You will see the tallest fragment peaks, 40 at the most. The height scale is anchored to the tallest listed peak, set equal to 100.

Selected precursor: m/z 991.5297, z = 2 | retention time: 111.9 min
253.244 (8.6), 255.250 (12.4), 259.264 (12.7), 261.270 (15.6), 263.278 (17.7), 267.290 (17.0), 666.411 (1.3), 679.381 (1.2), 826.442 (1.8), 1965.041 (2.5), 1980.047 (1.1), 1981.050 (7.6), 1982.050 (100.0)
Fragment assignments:
mz,ion
666.411,y4
679.381,b3
826.442,b4
1982.050,precursor
Putative peptide: (tmtpro)-TIC(cam)FPEYTGASK(tmtpro) (probable)
Modified residues: a TMTpro tag on the N-terminus, carbamidomethylation on C3 and a TMTpro tag on K12
Theoretical neutral mass: 1981.0476 Da
Precursor mass error: -1.4 ppm
Explained intensity: 52%
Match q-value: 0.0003
Measured neutral mass: 1981.045 Da
Peptide ends: one end was not made by the enzyme

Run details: The sample was taken from Cricetulus griseus. Sample conditions: run type: fraction series; strain: CHO-K1 GS; material: cells; extract: tryptic peptides, high pH reversed-phase fraction; fraction: fraction 3. The sample was digested using trypsin. Acquired on timsTOF Pro.